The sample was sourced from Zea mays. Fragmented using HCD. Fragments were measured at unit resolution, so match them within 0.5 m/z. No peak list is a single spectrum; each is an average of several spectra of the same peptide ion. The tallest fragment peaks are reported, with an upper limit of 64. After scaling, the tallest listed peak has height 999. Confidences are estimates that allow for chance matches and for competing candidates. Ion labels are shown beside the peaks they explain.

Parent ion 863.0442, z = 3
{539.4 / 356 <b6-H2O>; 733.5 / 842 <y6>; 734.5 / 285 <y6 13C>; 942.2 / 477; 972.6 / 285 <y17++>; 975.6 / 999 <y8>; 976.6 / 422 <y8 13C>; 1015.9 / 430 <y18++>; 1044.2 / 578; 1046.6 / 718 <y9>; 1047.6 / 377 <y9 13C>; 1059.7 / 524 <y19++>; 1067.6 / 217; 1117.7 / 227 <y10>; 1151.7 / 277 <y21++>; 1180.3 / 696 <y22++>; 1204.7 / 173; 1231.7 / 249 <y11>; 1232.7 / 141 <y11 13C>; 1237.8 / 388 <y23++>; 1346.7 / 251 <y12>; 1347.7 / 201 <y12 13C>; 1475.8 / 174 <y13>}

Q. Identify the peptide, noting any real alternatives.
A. LDGPSSSSEDHEDNAALEEWAATR
How sure: 0.99

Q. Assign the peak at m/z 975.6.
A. That's y8 at m/z 975.6, in other words the last 8 residues (LEEWAATR), charge 1+.

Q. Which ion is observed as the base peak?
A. At m/z 975.6 the ion is y8, which denotes the last 8 residues (LEEWAATR), charge 1+.

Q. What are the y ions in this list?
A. y6, y8, y9, y10, y11, y12, y13, y17, y18, y19, y21, y22 and y23.